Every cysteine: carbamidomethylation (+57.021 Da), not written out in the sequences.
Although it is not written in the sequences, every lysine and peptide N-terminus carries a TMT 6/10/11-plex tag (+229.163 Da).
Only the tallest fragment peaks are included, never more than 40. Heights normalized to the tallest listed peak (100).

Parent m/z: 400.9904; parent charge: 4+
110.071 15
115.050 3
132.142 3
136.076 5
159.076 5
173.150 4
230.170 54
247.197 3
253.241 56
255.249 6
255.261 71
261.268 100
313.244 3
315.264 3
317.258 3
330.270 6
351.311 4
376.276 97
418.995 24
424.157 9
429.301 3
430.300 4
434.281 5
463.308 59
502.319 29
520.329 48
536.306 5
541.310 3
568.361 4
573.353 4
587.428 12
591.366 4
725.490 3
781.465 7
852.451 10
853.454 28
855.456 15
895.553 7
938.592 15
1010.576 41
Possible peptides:
- KHGGGDAGSK, probability 99%
Modified residues: only the fixed ones; Formula: C60[13C]12H120N17[15N]3O20; Theoretical neutral mass: 1599.9301 Da; Bond coverage: 6 of 9; Protein's organism: Mytilus galloprovincialis
Assigned peaks:
mz,ion
376.276,y1
463.308,y2
230.170,whole tag
520.329,y3
1010.576,b6
502.319,y3-H2O
110.071,immonium H
587.428,b1
895.553,b5
573.353,y4-H2O
591.366,y4
541.310,b7^2+
115.050,internal-GG

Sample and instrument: The sample was taken from Mytilus galloprovincialis. Sample conditions: run type: fraction series; material: gills; mixed conditions: control, solvent control (acetone) and TDCPP 10 µg/L at 7 and 28 days; extract: high pH reversed-phase peptide fraction; fraction: fraction 7. Digestion was done with trypsin. For these measurements the instrument was LTQ Orbitrap Elite.